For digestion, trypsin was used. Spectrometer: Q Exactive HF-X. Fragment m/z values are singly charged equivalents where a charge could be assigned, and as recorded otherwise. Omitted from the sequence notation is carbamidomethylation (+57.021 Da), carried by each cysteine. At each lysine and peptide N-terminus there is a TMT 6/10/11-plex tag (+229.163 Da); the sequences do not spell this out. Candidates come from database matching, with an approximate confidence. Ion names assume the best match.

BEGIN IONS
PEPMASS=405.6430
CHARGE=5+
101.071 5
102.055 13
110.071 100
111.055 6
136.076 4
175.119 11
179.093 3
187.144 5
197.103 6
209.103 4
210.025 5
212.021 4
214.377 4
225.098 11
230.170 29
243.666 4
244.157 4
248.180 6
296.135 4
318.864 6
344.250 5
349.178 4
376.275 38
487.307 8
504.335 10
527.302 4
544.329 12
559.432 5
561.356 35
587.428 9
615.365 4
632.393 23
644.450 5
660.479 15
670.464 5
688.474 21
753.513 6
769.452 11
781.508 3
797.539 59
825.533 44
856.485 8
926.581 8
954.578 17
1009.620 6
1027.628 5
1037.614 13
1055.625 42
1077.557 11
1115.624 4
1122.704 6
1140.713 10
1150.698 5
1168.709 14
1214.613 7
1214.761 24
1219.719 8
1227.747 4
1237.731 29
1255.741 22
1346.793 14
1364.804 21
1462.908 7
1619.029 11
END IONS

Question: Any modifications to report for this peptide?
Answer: No, none.

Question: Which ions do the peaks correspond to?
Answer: 101.071 [Imm-Q], 102.055 [Imm-E], 110.071 [Imm-H], 197.103 [int. SH-CO], 209.103 [int. HA], 225.098 [int. SH], 230.170 [tag ion], 244.157 [y2-NH3++], 296.135 [int. SHA], 318.864 [b4+++], 376.275 [y1+], 487.307 [y2-NH3+], 504.335 [y2+], 527.302 [y8-NH3++], 544.329 [y3-NH3+], 559.432 [a1+], 561.356 [y3+], 587.428 [b1+], 615.365 [y4-NH3+], 632.393 [y4+], 660.479 [a2+], 670.464 [b2-H2O+], 688.474 [b2+], 769.452 [y5+], 797.539 [a3+], 825.533 [b3+], 856.485 [y6+], 926.581 [a4+], 954.578 [b4+], 1027.628 [a5+], 1037.614 [b5-H2O+], 1055.625 [b5+], 1140.713 [a6+], 1150.698 [b6-H2O+], 1168.709 [b6+], 1227.747 [a7+], 1237.731 [b7-H2O+], 1255.741 [b7+]

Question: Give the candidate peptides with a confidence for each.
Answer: KTHETLSHAGQK, 99%